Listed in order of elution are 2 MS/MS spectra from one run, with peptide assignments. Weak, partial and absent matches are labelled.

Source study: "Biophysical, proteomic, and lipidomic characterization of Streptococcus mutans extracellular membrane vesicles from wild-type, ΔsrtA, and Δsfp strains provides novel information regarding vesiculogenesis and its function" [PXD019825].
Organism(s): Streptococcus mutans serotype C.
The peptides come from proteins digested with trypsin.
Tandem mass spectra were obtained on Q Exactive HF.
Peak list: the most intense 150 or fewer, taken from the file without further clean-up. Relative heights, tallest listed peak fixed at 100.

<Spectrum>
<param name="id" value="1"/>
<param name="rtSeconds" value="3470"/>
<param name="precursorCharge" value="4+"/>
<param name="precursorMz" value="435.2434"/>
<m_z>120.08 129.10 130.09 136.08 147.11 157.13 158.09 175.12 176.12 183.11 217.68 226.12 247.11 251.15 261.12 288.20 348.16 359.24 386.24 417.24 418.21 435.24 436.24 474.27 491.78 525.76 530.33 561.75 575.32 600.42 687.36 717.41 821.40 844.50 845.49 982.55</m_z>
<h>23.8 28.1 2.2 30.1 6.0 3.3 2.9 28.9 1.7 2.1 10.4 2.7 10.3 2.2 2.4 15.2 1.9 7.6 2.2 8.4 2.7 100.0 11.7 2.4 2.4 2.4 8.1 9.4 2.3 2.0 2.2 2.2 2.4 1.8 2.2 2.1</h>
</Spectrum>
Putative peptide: unassigned

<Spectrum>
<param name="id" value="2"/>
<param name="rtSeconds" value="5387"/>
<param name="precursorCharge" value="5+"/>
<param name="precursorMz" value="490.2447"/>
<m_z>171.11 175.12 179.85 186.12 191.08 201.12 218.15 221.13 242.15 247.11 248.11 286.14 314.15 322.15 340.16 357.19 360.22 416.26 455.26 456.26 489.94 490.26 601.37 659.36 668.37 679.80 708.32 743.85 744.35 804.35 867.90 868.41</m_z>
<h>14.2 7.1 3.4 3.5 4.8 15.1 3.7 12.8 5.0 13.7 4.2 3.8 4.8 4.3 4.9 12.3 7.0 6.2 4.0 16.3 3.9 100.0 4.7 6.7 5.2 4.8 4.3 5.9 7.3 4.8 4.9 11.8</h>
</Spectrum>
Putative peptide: no confident match